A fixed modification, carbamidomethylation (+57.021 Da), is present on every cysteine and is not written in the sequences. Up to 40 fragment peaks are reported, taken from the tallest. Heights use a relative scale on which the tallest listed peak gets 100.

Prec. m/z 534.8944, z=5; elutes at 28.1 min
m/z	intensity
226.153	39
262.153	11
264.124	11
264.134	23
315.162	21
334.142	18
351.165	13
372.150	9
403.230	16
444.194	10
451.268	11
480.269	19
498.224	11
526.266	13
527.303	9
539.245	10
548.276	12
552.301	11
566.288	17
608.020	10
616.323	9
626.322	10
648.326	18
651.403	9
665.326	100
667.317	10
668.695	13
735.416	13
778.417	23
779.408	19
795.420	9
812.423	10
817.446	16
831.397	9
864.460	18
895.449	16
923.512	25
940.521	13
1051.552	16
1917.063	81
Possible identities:
1) KPAPGDTSPIRPPSSELPARPVSADK: 0.90
Elemental formula: C116H192N34O38
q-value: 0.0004
Organism: Caulobacter vibrioides
Order not shown by the fragments: K1-P2, A3-G5, P9-E16, P18-R20, P21-K26
Interpreted peaks: y6 = 616.323, y9 = 940.521, y10^2 = 527.303, y18 = 1917.063, y19^3 = 668.695, b2 = 226.153, b5 = 451.268, b6 = 566.288, y3-18 = 315.162, y12-18^2 = 626.322, b6-18 = 548.276, b11-17^2 = 552.301, int PAPGDT = 539.245

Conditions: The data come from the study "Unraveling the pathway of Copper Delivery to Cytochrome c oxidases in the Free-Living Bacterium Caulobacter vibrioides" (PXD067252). The biological material was derived from Caulobacter vibrioides NA1000. Sample details: strain: NA1000; material: whole cells. Proteolytic enzyme: trypsin. The instrument in this experiment was timsTOF Pro.